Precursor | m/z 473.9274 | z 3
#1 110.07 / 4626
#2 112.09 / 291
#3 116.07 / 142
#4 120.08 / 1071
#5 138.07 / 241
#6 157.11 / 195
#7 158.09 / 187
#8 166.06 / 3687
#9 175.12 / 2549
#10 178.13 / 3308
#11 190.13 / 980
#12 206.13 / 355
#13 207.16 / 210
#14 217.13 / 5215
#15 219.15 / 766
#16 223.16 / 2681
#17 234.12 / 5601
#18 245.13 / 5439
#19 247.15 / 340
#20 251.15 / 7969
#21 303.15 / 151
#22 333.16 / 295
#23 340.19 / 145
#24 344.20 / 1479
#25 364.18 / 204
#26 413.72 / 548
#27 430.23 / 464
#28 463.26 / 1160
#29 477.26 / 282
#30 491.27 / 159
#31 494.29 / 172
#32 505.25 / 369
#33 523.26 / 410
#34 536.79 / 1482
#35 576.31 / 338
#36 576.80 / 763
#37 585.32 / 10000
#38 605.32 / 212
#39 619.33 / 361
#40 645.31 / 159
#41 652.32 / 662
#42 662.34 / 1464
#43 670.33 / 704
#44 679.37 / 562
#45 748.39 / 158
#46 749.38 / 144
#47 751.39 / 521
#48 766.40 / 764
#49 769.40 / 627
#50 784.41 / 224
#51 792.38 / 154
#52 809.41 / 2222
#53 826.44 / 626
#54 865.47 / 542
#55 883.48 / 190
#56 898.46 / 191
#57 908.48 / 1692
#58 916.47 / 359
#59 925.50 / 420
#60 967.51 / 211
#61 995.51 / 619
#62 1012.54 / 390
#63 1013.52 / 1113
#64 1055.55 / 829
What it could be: {"LHPFVFGQYRR": "confident"}
PTMs: none
Formula: C68H98N20O14
Precursor mass error: +2.3 ppm
Intensity explained: 70%
Cleavages seen: 7 of 10
Order taken from the database: L1-H2, G7-Q8, Y9-R10
Annotated peaks:
110.07	imm. H
112.09	imm. R-NH3
120.08	imm. F
157.11	y(1)-H2O
158.09	y(1)-NH3
175.12	y(1)
217.13	internal PF-CO
219.15	internal FV-CO
223.16	a(2)
245.13	internal PF
247.15	internal FV
251.15	b(2)
333.16	internal FGQ
340.19	y(5)^2
344.20	internal PFV
413.72	y(6)^2
463.26	y(7)^2
477.26	b(4)-H2O
491.27	internal PFVF
494.29	y(3)
505.25	internal GQYR
536.79	y(8)^2
576.80	y(9)-NH3^2
585.32	y(9)^2
605.32	y(4)-NH3
662.34	y(5)-NH3
679.37	y(5)
809.41	y(6)-NH3
826.44	y(6)
908.48	b(8)-H2O
925.50	y(7)
1055.55	y(8)-NH3

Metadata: Organism of origin: Homo sapiens. The fragments were produced by HCD.